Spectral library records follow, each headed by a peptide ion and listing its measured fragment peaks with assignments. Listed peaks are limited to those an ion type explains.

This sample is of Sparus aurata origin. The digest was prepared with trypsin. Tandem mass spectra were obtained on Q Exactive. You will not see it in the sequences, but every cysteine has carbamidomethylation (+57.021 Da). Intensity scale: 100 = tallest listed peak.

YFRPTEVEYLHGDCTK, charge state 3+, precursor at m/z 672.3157
(147.112,23) = y1
(171.112,5) = int. PT-28
(181.096,4) = int. PT-18
(195.086,7) = int. HG
(199.107,6) = int. PT
(201.122,7) = int. EV-28
(223.154,3) = int. LH-28
(229.117,6) = int. EV
(230.149,4) = y2-18
(234.122,4) = b3^2
(248.159,13) = y2
(251.149,7) = int. LH
(283.142,13) = a2
(310.113,14) = int. HGD
(311.137,4) = b2
(328.148,3) = int. PTE
(333.085,5) = int. GDC
(359.151,64) = y6^2
(397.693,8) = b6^2
(408.189,26) = y3
(415.692,10) = y7^2
(423.196,4) = int. LHGD
(447.226,9) = b7^2
(467.238,16) = b3
(470.143,7) = int. HGDC
(497.223,10) = y8^2
(511.749,11) = b8^2
(523.216,12) = y4
(580.237,87) = y5
(593.277,7) = b9^2
(665.338,5) = b5
(666.643,9) = parent-17^3
(699.284,11) = y6-18
(717.294,98) = y6
(718.352,6) = b11^2
(766.385,9) = a6
(774.848,5) = y13^2
(794.379,54) = b6
(804.374,17) = b13^2
(830.378,23) = y7
(865.451,9) = a7
(884.388,4) = b14^2
(884.890,5) = b14^2 isotope
(893.447,29) = b7
(993.440,16) = y8
(994.491,12) = a8
(1005.468,3) = b8-17
(1022.489,100) = b8
(1122.480,8) = y9
(1157.557,17) = a9
(1185.552,45) = b9
(1270.641,29) = a10
(1298.635,39) = b10
P(correct): 99%